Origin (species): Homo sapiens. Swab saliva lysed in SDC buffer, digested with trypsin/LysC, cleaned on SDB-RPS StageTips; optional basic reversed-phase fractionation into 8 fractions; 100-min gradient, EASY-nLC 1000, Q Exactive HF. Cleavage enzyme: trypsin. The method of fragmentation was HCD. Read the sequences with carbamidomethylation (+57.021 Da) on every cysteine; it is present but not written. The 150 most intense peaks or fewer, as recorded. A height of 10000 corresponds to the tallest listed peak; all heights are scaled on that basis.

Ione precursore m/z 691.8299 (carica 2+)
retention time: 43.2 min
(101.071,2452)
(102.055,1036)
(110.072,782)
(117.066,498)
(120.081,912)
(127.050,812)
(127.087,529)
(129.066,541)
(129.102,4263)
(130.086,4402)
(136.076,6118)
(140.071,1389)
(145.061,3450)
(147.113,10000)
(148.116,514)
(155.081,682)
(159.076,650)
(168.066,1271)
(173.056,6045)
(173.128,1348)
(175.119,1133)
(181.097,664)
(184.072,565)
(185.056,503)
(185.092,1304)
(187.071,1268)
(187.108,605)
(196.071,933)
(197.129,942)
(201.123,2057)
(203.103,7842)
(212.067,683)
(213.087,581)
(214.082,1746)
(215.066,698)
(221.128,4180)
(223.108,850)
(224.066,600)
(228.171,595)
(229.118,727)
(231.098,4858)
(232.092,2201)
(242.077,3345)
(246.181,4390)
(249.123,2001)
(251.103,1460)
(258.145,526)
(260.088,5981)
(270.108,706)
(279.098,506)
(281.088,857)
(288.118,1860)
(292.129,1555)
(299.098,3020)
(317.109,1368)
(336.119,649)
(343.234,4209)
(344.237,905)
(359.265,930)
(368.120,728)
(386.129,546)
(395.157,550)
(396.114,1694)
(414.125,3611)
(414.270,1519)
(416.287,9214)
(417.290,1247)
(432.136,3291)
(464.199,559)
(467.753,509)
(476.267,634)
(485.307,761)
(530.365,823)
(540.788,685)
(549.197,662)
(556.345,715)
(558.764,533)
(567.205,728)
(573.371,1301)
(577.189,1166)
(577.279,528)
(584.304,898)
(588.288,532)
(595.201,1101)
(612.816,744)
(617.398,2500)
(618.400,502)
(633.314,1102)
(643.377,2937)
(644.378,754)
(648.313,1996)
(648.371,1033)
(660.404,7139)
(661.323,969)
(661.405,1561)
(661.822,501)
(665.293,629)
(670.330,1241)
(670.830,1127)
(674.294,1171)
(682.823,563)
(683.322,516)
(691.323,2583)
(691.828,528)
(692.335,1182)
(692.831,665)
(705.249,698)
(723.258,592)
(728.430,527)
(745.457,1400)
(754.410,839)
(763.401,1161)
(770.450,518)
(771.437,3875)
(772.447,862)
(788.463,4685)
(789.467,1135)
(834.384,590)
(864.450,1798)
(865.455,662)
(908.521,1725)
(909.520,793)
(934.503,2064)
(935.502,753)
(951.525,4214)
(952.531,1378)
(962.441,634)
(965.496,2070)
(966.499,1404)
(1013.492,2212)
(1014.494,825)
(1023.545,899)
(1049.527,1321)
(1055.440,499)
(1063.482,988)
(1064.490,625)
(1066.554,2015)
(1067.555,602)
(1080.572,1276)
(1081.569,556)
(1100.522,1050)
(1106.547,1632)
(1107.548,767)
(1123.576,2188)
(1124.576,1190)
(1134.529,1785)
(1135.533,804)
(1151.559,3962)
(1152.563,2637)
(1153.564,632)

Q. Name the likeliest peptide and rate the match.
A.
1. DGSGDYQSR[Deamidated]GLVK (near certain, 99%)

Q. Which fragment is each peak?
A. 147.113 = y1, 246.181 = y2, 359.265 = y3, 416.287 = y4, 573.371 = y5, 660.404 = y6, 788.463 = y7, 951.525 = y8, 476.267 = y8++, 1066.554 = y9, 1123.576 = y10, 173.056 = b2, 260.088 = b3, 317.109 = b4, 432.136 = b5, 595.201 = b6, 723.258 = b7, 129.102 = y1-H2O, 130.086 = y1-NH3, 228.171 = y2-H2O, 556.345 = y5-NH3, 643.377 = y6-NH3, 770.450 = y7-H2O, 771.437 = y7-NH3, 934.503 = y8-NH3, 467.753 = y8-NH3++, 1049.527 = y9-NH3, 1106.547 = y10-NH3, 242.077 = b3-H2O, 299.098 = b4-H2O, 414.125 = b5-H2O, 577.189 = b6-H2O, 705.249 = b7-H2O, 145.061 = a2, 232.092 = a3, 567.205 = a6, 682.823 = precursor-H2O++, 691.828 = precursor++, 251.103 = int DY-CO, 279.098 = int DY, 292.129 = int YQ, 336.119 = int GDY, 101.071 = imm. Q, 136.076 = imm. Y, 148.116 = y1 isotope, 417.290 = y4 isotope, 644.378 = y6-NH3 isotope, 661.405 = y6 isotope, 683.322 = precursor-H2O++ isotope, 772.447 = y7-NH3 isotope, 789.467 = y7 isotope, 935.502 = y8-NH3 isotope, 952.531 = y8 isotope, 1067.555 = y9 isotope, 1107.548 = y10-NH3 isotope, 1124.576 = y10 isotope

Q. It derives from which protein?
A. Misshapen-like kinase 1 (MINK1, Q8N4C8), residues 932 to 944.

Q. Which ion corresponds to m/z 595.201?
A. The peak at m/z 595.201 is the ion b6, which here means the first 6 residues (DGSGDY), charge 1+.

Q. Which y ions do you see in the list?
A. y1, y2, y3, y4, y5, y6, y7, y8, y9 and y10.

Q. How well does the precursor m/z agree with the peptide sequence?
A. The computed m/z is 691.8310; the error is therefore -1.5 ppm.